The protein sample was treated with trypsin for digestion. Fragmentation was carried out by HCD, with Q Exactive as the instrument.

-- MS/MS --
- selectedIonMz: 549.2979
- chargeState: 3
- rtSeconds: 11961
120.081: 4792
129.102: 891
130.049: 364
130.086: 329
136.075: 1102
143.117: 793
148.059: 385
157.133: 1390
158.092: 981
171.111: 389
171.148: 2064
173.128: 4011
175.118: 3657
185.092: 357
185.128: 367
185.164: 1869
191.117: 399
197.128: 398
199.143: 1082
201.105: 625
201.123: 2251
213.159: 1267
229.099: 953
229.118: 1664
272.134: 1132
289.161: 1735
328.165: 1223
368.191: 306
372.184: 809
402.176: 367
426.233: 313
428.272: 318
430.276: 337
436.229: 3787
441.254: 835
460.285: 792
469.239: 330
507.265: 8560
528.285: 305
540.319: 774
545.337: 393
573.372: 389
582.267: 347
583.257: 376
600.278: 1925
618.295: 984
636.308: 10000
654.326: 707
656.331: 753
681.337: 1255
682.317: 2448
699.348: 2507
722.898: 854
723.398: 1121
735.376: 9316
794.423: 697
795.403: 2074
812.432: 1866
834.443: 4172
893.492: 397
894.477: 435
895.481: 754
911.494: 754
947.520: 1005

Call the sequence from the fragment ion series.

Since the precursor at m/z 549.2979 has charge 3+, its neutral mass is 1644.872 Da.

Reading from the C-terminal end, the y series starts at water plus a proton (19.018):
y1 175.118: +156.100 = R
y2 289.161: +114.043 = N
y3 436.229: +147.068 = F
y4 507.265: +71.036 = A
y5 636.308: +129.043 = E
y6 735.376: +99.068 = V
y7 834.443: +99.067 = V
y8 947.520: +113.077 = L/I
Last y ion to whole peptide (MH+): 698.36 = a stretch that the mass alone does not identify

For the b series, read from the N-terminus and start from a proton (1.007):
b2 171.111: +170.104 = maybe A + V, or G + L/I; order not shown
b4 372.184: +201.073 = maybe N + S; order not shown
b5 469.239: +97.055 = P
b6 600.278: +131.039 = M
b7 699.348: +99.070 = V
b8 812.432: +113.084 = L/I
b9 911.494: +99.062 = V

Reading, N- to C-terminus: [gap 170.104][gap 201.073]PMVLVVEAFNR (unresolved stretches are given as masses). Read L as L or I.

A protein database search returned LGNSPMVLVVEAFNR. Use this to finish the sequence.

LG accounts for the 170.104 gap (calc. 170.106).
NS accounts for the 201.073 gap (calc. 201.075).
Peptide mass: 1644.866 Da (calculated).

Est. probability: 0.99
Peak assignments: 636.308 [y(5)]; 735.376 [y(6)]; 507.265 [y(4)]; 120.081 [F immonium]; 834.443 [y(7)]; 436.229 [y(3)]; 175.118 [y(1)]; 699.348 [b(7)]; 682.317 [b(7)-17]; 201.123 [VE-28 internal]; 795.403 [b(8)-17]; 171.148 [VV-28 internal]; 600.278 [b(6)]; 185.164 [VL-28 internal]; 812.432 [b(8)]; 289.161 [y(2)]; 229.118 [VE internal]; 213.159 [VL internal]; 681.337 [b(7)-18]; 272.134 [y(2)-17]; 199.143 [VV internal]; 947.520 [y(8)]; 618.295 [y(5)-18]; 158.092 [y(1)-17]; 229.099 [PM internal]; 441.254 [PMVL internal]; 372.184 [b(4)]; 143.117 [a(2)]; 540.319 [PMVLV internal]; 911.494 [b(9)]; 794.423 [b(8)-18]; 201.105 [PM-28 internal]; 894.477 [b(9)-17]; 893.492 [b(9)-18]; 171.111 [b(2)]; 583.257 [b(6)-17]; 185.092 [SP internal]; 582.267 [b(6)-18]; 469.239 [b(5)]; 368.191 [y(6)^2]